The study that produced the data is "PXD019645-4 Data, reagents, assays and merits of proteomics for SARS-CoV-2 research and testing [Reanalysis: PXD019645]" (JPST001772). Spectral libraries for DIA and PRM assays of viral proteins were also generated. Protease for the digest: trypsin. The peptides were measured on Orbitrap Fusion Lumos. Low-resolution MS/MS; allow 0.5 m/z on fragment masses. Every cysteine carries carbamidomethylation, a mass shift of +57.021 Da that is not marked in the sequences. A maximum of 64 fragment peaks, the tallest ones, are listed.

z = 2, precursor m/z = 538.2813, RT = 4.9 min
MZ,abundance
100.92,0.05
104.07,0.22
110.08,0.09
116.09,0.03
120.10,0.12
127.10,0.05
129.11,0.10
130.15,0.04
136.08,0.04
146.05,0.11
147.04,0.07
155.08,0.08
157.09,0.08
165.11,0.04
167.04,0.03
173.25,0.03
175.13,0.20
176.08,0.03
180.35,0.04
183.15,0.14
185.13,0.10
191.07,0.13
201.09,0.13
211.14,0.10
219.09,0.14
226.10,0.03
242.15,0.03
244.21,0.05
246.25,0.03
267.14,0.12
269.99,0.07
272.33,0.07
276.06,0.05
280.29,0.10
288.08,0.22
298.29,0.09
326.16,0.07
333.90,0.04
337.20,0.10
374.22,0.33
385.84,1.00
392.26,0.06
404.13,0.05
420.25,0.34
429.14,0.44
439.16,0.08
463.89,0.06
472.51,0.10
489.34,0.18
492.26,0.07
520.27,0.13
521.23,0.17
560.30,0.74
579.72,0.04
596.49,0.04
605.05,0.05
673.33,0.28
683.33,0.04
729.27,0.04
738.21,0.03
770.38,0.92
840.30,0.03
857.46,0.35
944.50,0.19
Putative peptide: MSSPLADAKR (0.99)
Modified residues: none; Elemental formula: C44H78N14O15S; Calculated monoisotopic mass: 1074.5492 Da; Bond coverage: 8 of 9; Precursor neutral mass: 1074.548 Da; Order not fixed by the main ion series: A8-K9
Peak labels: y7^2+ 385.84, y7 770.38, y5 560.30, y8^2+ 429.14, y8 857.46, y8-H2O^2+ 420.25, y3 374.22, y6 673.33, b3-H2O 288.08, y1 175.13, y9 944.50, y4 489.34, b2 219.09, a2 191.07, b2-H2O 201.09, y6^2+ 337.20, y1-H2O 157.09